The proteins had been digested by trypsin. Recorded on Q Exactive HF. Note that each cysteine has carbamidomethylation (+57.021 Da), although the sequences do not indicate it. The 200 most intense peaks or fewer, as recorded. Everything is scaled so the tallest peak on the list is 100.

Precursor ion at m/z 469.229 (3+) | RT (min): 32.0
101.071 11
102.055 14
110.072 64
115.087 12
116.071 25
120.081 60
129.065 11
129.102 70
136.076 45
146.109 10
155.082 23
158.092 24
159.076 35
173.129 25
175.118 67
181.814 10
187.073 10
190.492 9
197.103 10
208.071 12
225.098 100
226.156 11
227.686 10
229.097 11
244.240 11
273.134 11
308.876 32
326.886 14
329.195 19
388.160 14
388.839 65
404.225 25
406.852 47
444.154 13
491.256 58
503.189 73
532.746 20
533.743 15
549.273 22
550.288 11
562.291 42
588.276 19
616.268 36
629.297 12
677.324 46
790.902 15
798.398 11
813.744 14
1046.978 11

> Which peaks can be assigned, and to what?
175.118: y(1); 404.225: y(3); 491.256: y(4); 562.291: y(5); 677.324: y(6); 225.098: b(2); 388.160: b(3); 503.189: b(4); 616.268: b(5); 158.092: y(1)-NH3; 273.134: y(5)-NH3^2+; 197.103: a(2); 588.276: a(5); 159.076: internal-AS; 187.073: internal-DA; 101.071: Imm-Q; 110.072: Imm-H; 136.076: Imm-Y

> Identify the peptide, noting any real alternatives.
SHYDLLDASTQR (confidence 99%)

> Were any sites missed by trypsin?
The peptide contains none.